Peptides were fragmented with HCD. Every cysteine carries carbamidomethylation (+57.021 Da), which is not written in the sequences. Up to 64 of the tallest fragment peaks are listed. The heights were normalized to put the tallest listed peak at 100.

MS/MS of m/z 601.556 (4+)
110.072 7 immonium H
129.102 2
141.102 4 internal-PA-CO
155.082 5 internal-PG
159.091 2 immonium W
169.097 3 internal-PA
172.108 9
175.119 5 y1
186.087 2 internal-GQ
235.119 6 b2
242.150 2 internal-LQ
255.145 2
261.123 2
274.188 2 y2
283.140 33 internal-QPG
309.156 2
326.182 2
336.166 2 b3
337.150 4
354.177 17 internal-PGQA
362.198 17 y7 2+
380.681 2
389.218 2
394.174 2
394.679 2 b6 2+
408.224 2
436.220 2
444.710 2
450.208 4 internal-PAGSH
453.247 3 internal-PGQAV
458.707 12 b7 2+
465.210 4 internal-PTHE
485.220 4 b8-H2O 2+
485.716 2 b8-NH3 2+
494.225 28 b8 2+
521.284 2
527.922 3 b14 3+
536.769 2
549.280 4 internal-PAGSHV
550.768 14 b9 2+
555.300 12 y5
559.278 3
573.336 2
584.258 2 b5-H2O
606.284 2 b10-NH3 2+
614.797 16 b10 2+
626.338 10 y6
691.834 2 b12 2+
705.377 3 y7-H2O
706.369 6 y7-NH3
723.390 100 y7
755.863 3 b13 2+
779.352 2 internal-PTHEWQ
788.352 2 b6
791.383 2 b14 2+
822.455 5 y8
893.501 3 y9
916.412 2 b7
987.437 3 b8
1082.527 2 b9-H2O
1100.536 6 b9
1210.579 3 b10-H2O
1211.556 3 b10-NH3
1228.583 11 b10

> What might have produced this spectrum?
HPTHEWQALQPGQAVPAGSHVR (99%)

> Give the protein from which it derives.
Nucleotide exchange factor SIL1 (SIL1, Q9H173), residues 71 to 92.

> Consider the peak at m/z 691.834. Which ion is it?
The peak at m/z 691.834 is b12 2+: the first 12 residues (HPTHEWQALQPG), charge 2+.

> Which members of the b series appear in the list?
b2, b3, b6, b7, b8, b9, b10, b12, b13 and b14.